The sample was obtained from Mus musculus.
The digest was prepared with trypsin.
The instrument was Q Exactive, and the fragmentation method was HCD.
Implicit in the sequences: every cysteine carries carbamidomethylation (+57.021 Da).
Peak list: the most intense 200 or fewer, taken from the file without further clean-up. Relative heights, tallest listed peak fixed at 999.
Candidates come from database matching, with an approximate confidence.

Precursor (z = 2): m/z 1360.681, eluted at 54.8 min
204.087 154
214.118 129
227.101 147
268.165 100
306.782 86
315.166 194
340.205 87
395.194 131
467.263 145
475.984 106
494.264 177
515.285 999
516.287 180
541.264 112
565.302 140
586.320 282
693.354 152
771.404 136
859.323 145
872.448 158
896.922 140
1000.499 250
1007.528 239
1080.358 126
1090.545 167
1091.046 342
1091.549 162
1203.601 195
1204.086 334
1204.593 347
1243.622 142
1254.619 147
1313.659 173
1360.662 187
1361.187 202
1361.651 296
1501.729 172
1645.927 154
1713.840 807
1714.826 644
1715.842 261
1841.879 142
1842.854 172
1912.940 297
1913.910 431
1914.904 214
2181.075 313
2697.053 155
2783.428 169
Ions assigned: y5 515.285, y18 1713.840, y23++ iso1 1091.046, y20 1912.940, y6 586.320, y11 1000.499, b11 1007.528, y25++ 1203.601, b4 315.166, y5 iso1 516.287, internal-PEPAV 494.264, y14 1313.659, y16 1501.729, y23++ 1090.545, y23++ iso2 1091.549, y9 872.448, internal-PE 227.101, internal-PAVAQ 467.263, y19 1841.879, internal-PEPAVA 565.302, y8 771.404, internal-PEPA 395.194, b3 214.118, b6 541.264, internal-PAV 268.165
Plausible peptides:
1. AAATPEPAVAQPDSTALEGATGQAPPSSK 0.90
Calculated mass: 2719.3301 Da
Intensity explained: 54%
Cleavages seen: 13 of 28
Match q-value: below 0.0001
Source protein: CaM kinase-like vesicle-associated protein (Camkv, Q3UHL1)
Location: 467-495
Species: Mus musculus
Observed mass: 2719.347 Da
Order not shown by the fragments: P5-E6, P7-V9, P12-D13, S14-T15, A16-E18, G19-A20, G22-Q23, P25-K29